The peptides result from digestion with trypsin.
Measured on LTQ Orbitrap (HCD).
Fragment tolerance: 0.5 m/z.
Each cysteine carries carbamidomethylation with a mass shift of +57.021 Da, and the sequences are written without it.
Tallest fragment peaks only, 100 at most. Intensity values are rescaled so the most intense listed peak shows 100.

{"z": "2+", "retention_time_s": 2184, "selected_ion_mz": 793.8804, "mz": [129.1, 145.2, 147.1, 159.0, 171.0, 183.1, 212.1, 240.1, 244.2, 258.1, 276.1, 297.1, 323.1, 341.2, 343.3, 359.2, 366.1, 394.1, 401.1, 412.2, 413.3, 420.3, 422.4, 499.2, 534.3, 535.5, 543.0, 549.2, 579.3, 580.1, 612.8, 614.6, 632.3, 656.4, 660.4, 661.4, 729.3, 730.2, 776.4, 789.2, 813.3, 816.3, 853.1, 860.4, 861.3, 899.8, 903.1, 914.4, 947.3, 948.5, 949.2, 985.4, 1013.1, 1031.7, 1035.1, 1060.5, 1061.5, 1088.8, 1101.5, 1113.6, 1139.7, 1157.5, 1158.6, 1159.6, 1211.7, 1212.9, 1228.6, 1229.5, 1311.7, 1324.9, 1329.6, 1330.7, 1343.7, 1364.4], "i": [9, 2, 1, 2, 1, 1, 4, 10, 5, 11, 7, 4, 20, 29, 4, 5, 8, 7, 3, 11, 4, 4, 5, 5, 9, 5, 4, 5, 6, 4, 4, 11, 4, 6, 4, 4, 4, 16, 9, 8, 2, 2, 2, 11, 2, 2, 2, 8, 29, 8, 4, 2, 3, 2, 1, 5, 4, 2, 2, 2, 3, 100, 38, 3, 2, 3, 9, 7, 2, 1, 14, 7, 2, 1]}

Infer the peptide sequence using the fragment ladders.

At charge 2+, a precursor m/z of 793.8804 gives a neutral mass of 1585.746 Da.

y ladder, read from the C-terminal end, beginning with water plus a proton (19.018):
y1 147.1: +128.1 = K/Q
y2 244.2: +97.1 = P
y ion 660.4: +416.2 = an open gap
y ion 789.2: +128.8 = E
y ion 860.4: +71.2 = A
y ion 947.3: +86.9 = S
y ion 1060.5: +113.2 = L/I
y ion 1157.5: +97.0 = P
y ion 1228.6: +71.1 = A
y ion 1329.6: +101.0 = T
Subtract the last y ion from the whole peptide (MH+): 257.2 = possibly A + W, or C(+57.02) + P, or E + K/Q, or R + T (order not shown)

b-ion series, N-terminus onward, starting at 1.007 (a proton):
b2 258.1: +257.1 = possibly A + W, or C(+57.02) + P, or E + K/Q, or R + T (order not shown)
b3 359.2: +101.1 = T

These singly charged ions give only part of the sequence: <257.1>TAPLSAE<416.2>P(K/Q). Any L could be I.

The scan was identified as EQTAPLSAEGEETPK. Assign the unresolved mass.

257.1 = EQ (calculated 257.101)
416.2 = GEET (calculated 416.154)
The peptide's calculated mass is 1585.747 Da.

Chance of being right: 99%
Interpreted peaks: 147.1 is y1+ | 244.2 is y2+ | 660.4 is y6+ | 789.2 is y7+ | 860.4 is y8+ | 947.3 is y9+ | 1060.5 is y10+ | 1157.5 is y11+ | 579.3 is y11++ | 1228.6 is y12+ | 614.6 is y12++ | 1329.6 is y13+ | 729.3 is y14++ | 258.1 is b2+ | 359.2 is b3+ | 129.1 is y1-H2O+ | 1139.7 is y11-H2O+ | 240.1 is b2-H2O+ | 341.2 is b3-H2O+ | 412.2 is b4-H2O+ | 499.2 is a5+ | 413.3 is b4-H2O+ isotope | 861.3 is y8+ isotope | 948.5 is y9+ isotope | 1061.5 is y10+ isotope | 1158.6 is y11+ isotope | 1229.5 is y12+ isotope | 1330.7 is y13+ isotope